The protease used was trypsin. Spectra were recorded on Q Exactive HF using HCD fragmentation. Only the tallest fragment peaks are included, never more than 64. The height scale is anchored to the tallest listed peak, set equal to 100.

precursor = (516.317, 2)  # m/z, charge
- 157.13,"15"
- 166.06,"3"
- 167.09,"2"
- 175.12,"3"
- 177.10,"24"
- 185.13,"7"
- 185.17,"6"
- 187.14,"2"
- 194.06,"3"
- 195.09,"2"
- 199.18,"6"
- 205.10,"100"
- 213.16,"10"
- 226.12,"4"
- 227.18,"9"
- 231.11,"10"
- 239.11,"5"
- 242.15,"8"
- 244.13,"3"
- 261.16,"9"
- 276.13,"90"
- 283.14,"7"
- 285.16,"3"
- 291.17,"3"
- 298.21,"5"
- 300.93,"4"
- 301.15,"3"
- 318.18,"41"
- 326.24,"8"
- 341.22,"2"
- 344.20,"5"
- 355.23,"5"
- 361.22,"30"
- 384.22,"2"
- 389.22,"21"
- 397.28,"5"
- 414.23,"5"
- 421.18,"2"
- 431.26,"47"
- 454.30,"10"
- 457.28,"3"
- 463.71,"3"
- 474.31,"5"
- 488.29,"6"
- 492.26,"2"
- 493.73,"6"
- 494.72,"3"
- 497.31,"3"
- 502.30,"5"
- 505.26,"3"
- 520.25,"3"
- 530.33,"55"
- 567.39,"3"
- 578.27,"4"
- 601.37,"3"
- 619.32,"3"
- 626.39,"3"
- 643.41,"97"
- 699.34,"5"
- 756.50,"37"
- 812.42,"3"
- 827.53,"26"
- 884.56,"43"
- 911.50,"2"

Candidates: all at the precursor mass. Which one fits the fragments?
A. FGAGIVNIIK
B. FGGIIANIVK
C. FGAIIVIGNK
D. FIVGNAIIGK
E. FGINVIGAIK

Chosen: C (FGAIIVIGNK). How many b and y ions match? 5 for A, 4 for B, 13 for C, 2 for D and 4 for E.

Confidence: 99%
Peaks accounted for: y2 = 261.16; y3 = 318.18; y4 = 431.26; y5 = 530.33; y6 = 643.41; y7 = 756.50; y8 = 827.53; y9 = 884.56; b2 = 205.10; b3 = 276.13; b4 = 389.22; b5 = 502.30; b6 = 601.37; y2-NH3 = 244.13; y3-NH3 = 301.15; y4-NH3 = 414.23; y6-NH3 = 626.39; a2 = 177.10; a4 = 361.22; a5 = 474.31; AI-CO internal = 157.13; AI internal = 185.13; IV-CO internal = 185.17; II-CO internal = 199.18; IV internal = 213.16; II internal = 227.18; GAI internal = 242.15; IGN internal = 285.16; AII internal = 298.21; IIV internal = 326.24; GAII internal = 355.23; VIGN internal = 384.22; AIIV internal = 397.28